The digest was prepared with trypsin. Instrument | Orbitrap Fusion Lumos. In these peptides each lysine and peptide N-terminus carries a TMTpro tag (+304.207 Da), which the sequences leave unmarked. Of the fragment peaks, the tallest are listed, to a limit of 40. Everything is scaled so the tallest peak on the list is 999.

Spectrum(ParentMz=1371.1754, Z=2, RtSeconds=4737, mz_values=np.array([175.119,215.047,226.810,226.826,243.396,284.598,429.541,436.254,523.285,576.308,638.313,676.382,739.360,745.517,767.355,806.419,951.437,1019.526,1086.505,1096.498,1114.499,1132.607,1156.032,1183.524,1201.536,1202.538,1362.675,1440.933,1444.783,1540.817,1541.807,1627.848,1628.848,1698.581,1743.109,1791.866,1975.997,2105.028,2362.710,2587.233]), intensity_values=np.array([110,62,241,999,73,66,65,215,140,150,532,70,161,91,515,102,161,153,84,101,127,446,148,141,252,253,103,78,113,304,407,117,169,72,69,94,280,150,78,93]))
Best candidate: MSDEPSYSPPVDIGGVMVGGTVSR, 0.99
Modifications: only the fixed ones
Formula: C111[13C]7H190N28[15N]2O40S2
Mass error: -0.4 ppm
Matched intensity: 63%
Order not shown by the fragments: P5-S6, P9-D12, G14-V16, M17-V18, G19-S23
Annotation: 175.119 [y1] | 436.254 [b1] | 523.285 [b2] | 576.308 [y6] | 638.313 [b3] | 739.360 [a4] | 767.355 [b4] | 806.419 [y8] | 951.437 [b6] | 1019.526 [y11] | 1086.505 [a7] | 1096.498 [b7-H2O] | 1114.499 [b7] | 1132.607 [y12] | 1183.524 [b8-H2O] | 1201.536 [b8] | 1202.538 [b8 iso1] | 1362.675 [precursor-NH3++] | 1540.817 [y16] | 1541.807 [y16 iso1] | 1627.848 [y17] | 1628.848 [y17 iso1]